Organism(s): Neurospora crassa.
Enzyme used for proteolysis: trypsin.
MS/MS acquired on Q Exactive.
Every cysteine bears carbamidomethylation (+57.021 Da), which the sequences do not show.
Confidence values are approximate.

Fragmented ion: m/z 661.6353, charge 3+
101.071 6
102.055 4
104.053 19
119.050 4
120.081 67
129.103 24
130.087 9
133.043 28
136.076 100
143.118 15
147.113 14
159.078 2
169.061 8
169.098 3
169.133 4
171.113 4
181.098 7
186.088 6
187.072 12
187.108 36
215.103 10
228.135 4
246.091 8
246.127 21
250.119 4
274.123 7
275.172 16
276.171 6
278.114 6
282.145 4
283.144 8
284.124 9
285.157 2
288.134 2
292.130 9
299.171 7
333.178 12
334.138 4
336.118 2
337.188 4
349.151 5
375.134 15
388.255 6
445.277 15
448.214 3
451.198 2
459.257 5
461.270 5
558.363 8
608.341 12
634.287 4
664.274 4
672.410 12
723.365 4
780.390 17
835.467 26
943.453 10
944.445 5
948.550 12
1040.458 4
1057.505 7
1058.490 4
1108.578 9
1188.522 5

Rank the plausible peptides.
EGFYQGIMNYGDFKGEK (0.99)

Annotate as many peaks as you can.
136.076: immonium Y
120.081: immonium F
129.103: y(1)-18
104.053: immonium M
780.390: y(7)
143.118: internal GI-28
147.113: y(1)
187.072: b(2)
608.341: y(5)
333.178: y(3)
943.453: y(8)
130.087: y(1)-17
292.130: internal YQ
246.091: internal MN
169.061: b(2)-18
1057.505: y(9)
299.171: internal QGI
101.071: immonium Q
276.171: internal FK
278.114: internal NY
186.088: internal QG
349.151: internal YQG
1188.522: y(10)
461.270: y(4)
102.055: a(1)
664.274: b(6)-18
171.113: internal GI
250.119: internal NY-28
723.365: y(6)
1040.458: b(9)
334.138: b(3)
159.078: a(2)
336.118: internal YGD

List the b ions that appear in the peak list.
b2, b3 and b9.

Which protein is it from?
Leucine--tRNA ligase, cytoplasmic (leu-6, P10857), residues 505 to 521.

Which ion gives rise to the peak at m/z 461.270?
The peak at m/z 461.270 comes from y(4), that is, the last 4 residues (KGEK), charge 1+.